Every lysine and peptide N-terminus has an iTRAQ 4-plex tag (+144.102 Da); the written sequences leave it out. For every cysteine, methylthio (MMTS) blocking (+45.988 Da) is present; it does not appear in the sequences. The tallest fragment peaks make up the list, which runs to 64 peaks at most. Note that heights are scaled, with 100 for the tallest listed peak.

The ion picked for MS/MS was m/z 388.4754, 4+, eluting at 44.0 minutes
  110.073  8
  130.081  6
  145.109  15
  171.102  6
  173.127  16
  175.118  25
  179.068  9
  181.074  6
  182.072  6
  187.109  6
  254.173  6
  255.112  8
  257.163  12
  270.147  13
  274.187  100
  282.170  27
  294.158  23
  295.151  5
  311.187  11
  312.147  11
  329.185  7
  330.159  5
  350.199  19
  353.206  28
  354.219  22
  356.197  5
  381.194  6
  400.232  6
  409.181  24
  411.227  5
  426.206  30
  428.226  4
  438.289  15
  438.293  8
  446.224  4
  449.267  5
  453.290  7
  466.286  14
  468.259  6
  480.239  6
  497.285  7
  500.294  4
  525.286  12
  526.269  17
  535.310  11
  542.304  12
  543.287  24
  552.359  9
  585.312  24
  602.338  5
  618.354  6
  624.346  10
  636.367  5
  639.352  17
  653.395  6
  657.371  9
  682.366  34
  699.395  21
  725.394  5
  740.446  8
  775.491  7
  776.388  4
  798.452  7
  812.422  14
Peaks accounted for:
y1 175.118
y2 274.187
y5 602.338
y6 699.395
y6(2+) 350.199
y7 798.452
y8(2+) 449.267
y11(3+) 400.232
b1 282.170
b2 353.206
b3 466.286
b11(2+) 639.352
y2-NH3 257.163
y5-NH3 585.312
y6-NH3 682.366
b4-H2O 535.310
b5-H2O 636.367
a1 254.173
a3 438.293
GRDV internal 428.226
imm H 110.073
tag ion 145.109
Interpretation: HAISTVVPGRDVR [99%]
Modifications: only the fixed ones
Calculated monoisotopic mass: 1549.8811 Da
Bond coverage: 9 of 12
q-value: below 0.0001
Residues the ladder does not order: S4-T5, G9-D11

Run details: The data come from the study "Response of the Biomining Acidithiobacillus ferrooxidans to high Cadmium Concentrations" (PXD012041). organism=Acidithiobacillus ferrooxidans ATCC 53993. Sample details: strain: ATCC 53993; material: cells; itraq mix: control (114), adapted to 100 mM CdSO4 (115), 60 min shock in 75 mM CdSO4 (116). Enzymatic digestion was performed using trypsin. Measured on TripleTOF 5600.